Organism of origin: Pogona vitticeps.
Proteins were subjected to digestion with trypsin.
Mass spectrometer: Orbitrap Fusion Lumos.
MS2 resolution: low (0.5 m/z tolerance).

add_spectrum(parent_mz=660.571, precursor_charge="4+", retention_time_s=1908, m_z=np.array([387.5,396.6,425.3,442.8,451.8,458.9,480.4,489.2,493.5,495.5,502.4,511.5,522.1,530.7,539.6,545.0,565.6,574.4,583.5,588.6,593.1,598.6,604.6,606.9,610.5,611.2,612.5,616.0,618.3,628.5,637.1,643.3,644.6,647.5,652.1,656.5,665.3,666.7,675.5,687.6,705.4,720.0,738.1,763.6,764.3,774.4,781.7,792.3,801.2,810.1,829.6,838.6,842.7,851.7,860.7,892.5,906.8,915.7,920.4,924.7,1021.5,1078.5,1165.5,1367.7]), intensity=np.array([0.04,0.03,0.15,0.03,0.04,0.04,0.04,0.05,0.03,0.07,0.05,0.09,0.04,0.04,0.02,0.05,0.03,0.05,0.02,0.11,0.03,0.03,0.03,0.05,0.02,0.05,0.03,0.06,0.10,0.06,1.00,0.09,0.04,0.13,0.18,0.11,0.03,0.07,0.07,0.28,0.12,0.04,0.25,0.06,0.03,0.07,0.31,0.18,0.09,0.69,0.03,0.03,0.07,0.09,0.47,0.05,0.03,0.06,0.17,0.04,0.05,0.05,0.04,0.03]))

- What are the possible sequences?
  SRTGSESSQTGSTTPSVGTGPTGRTSR (0.99)

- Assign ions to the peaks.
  {"588.6": "y12++", "637.1": "y13++", "425.3": "y13+++", "687.6": "y14++", "738.1": "y15++", "781.7": "y16++", "810.1": "y17++", "860.7": "y18++", "489.2": "b5+", "618.3": "b6+", "705.4": "b7+", "792.3": "b8+", "920.4": "b9+", "1021.5": "b10+", "511.5": "b10++", "1078.5": "b11+", "1165.5": "b12+", "1367.7": "b14+", "801.2": "y17-H2O++", "851.7": "y26+++ or y18-H2O++", "656.5": "prec-H2O++++"}

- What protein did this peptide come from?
  Eukaryotic translation initiation factor 4B (EIF4B, A0A6J0SHE3), residues 417 to 443.